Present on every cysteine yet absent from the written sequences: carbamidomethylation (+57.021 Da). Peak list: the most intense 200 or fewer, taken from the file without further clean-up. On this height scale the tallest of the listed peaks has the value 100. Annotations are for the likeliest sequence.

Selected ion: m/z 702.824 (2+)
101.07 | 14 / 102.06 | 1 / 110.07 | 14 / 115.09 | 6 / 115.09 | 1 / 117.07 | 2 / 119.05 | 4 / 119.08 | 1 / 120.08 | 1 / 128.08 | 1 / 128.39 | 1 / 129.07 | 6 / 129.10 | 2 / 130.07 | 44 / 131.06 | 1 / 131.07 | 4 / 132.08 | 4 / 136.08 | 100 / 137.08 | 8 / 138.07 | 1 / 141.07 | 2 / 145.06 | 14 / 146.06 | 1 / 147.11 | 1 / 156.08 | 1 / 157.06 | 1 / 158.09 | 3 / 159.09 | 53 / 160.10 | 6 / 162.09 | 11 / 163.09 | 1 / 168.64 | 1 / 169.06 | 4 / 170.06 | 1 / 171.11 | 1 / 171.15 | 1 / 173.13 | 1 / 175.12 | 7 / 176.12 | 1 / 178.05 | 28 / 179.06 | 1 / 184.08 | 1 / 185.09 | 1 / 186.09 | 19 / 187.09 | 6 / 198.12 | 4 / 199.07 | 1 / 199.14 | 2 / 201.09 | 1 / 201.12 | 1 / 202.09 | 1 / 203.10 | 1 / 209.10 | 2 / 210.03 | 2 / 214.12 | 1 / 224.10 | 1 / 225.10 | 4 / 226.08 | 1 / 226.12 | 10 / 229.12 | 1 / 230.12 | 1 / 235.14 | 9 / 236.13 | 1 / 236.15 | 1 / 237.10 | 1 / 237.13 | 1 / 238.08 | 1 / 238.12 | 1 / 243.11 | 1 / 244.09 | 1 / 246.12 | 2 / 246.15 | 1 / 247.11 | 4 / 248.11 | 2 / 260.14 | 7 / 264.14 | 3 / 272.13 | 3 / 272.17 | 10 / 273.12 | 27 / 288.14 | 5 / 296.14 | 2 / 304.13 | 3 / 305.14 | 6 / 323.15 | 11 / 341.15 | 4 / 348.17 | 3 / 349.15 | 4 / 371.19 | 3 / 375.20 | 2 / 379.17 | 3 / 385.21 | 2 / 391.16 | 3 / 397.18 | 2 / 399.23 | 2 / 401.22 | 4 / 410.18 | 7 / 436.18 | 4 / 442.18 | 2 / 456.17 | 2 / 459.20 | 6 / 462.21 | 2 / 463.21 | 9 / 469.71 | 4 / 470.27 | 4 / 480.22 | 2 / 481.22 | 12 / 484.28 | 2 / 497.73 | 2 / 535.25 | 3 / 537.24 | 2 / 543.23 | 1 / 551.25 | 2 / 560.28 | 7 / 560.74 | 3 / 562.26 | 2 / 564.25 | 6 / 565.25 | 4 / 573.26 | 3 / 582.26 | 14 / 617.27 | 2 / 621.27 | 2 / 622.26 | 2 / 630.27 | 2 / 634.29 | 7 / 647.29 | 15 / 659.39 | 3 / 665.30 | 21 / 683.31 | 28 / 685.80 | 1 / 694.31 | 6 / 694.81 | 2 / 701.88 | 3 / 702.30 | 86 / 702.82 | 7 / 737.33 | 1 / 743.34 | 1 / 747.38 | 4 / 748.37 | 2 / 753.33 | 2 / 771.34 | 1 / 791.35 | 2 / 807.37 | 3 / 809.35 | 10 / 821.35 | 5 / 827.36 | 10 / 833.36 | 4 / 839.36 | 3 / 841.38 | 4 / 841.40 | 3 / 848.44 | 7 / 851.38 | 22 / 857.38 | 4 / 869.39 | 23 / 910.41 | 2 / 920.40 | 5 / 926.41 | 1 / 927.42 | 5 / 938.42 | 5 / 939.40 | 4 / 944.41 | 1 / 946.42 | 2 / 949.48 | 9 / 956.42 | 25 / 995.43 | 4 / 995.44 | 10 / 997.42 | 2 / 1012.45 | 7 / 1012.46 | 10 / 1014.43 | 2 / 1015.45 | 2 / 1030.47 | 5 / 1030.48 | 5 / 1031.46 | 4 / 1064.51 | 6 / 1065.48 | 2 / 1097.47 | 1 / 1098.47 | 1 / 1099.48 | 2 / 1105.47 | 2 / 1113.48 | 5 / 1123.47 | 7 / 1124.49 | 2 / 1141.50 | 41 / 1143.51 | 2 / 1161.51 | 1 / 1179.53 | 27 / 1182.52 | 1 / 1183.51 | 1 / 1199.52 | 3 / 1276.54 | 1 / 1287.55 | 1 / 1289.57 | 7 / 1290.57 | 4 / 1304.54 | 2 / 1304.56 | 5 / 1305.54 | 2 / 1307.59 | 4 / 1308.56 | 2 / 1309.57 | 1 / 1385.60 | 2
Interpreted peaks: {"175.12": "y1", "375.20": "y3", "634.29": "y5", "747.38": "y6", "848.44": "y7", "949.48": "y8", "1064.51": "y9", "1179.53": "y10", "1307.59": "y11", "226.12": "b2", "341.15": "b3", "456.17": "b4", "1030.47": "b9", "158.09": "y1-NH3", "617.27": "y5-NH3", "1161.51": "y10-H2O", "1289.57": "y11-H2O", "1012.45": "b9-H2O", "198.12": "a2", "694.31": "p-NH3²⁺", "101.07": "immonium Q", "102.06": "immonium E", "176.12": "y1 13C", "694.81": "p-NH3²⁺ 13C", "1290.57": "y11-H2O 13C"}
Proposed sequence: PQDDTTLQMAER - 90%
PTMs: none
Calculated mass: 1403.6351 Da
Bonds covered: 9 of 11
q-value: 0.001
Protein match: Exoribonuclease 2 (rnb, A0A7H8UG99)
Location: 523-534
Species: Enterobacter cloacae
Neutral mass: 1403.633 Da

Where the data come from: The sample originates from Enterobacter cloacae. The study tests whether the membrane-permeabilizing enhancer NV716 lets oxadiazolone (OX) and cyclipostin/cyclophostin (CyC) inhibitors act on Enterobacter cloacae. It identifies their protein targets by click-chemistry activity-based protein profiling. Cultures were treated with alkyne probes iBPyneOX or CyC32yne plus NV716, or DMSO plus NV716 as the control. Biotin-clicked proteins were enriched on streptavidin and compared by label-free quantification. Experimental condition: strain: ATCC 23355; material: cell lysate; extract: streptavidin enrichment of click-labelled proteins. Proteins were cut into peptides with trypsin. Instrument of acquisition: Q Exactive Plus. Processing: isotope clusters collapsed and converted to charge 1; other peaks left as measured.